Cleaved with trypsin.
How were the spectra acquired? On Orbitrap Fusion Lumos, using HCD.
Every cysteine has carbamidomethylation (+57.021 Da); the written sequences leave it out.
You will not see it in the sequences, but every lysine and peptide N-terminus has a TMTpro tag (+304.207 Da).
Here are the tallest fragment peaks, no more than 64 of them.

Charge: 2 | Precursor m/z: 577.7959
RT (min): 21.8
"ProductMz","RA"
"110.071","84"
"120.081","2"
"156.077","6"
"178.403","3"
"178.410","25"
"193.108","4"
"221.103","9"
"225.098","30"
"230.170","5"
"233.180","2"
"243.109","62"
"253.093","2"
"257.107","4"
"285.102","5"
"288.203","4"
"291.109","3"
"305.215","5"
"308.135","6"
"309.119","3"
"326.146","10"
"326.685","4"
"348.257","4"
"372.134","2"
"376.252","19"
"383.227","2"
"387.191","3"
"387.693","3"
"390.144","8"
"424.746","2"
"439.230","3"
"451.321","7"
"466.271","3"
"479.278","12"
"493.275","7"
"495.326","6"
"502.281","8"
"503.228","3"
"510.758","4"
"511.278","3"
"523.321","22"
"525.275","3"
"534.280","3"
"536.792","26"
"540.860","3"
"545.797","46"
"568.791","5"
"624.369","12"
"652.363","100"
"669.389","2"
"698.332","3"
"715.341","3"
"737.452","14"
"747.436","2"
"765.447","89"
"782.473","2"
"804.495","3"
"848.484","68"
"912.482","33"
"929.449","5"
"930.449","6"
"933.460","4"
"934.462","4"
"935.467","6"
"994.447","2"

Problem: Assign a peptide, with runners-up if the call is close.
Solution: AFELM[+15.9949]HS (99%)

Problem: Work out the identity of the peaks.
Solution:
652.36: b3
765.45: b4
110.07: H immonium
848.48: b5-CH4SO
243.11: y2
545.80: precursor-CH4SO++
912.48: b5
225.10: y2-H2O
523.32: b2
376.25: b1
737.45: a4
624.37: a3
326.15: y3-CH4SO
390.14: y3
495.33: a2
568.79: precursor-H2O++
305.22: intact tag
285.10: int(M[+15.9949]H)
348.26: a1
257.11: int(M[+15.9949]H-CO)
439.23: y4-CH4SO
503.23: y4
525.28: b6++
715.34: y6-CH4SO
372.13: y3-H2O
747.44: b4-H2O
120.08: F immonium

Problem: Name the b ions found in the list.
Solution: b1, b2, b3, b4, b5 and b6.

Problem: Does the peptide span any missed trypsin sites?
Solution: No missed cleavages.

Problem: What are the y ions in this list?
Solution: y2, y3 and y4.

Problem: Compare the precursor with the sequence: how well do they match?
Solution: The theoretical m/z is 577.7954, which gives an error of +0.9 ppm.